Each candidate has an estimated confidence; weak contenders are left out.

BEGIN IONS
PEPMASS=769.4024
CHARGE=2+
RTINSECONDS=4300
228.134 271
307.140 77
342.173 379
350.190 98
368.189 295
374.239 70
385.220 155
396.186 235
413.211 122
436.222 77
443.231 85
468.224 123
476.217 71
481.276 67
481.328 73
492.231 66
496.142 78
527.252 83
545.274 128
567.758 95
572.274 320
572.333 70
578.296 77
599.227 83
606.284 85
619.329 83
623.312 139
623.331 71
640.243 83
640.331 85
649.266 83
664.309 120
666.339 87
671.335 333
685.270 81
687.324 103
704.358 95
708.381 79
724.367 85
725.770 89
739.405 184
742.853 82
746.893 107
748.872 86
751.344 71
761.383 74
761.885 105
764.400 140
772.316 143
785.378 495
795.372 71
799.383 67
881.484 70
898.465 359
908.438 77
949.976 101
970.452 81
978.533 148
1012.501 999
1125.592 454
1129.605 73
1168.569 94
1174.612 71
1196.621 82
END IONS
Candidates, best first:
- LNNALNLNVDFYK (confidence 99%)
PTMs: none
Calculated mass: 1536.7936 Da
Error: -2.2 ppm
Explained intensity: 48%
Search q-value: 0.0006
Source protein: TonB-linked outer membrane protein, SusC/RagA family (SAMN05444388_10926, A0A1M5RVJ0)
Residues: 710-722
Organism: Flavobacterium johnsoniae
Observed mass: 1536.790 Da
Cleavage: one end was not made by the enzyme
Order not shown by the fragments: L1-N2, D10-K13
Fragment ions: 228.13 is b2; 342.17 is b3; 396.19 is b4-NH3; 413.21 is b4; 572.27 is y4; 623.31 is b6-NH3; 640.33 is b6; 671.34 is y5; 704.36 is y12-NH3(2+); 785.38 is y6; 898.47 is y7; 1012.50 is y8; 1125.59 is y9; 1196.62 is y10

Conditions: The sample is from Flavobacterium johnsoniae. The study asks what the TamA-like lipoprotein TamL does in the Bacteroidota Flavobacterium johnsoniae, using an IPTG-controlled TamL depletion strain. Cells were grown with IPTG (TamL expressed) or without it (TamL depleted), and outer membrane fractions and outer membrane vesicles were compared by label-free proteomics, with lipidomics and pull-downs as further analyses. Recorded for this sample: medium: CYE medium. Digested with trypsin. Instrument for these spectra: timsTOF Pro.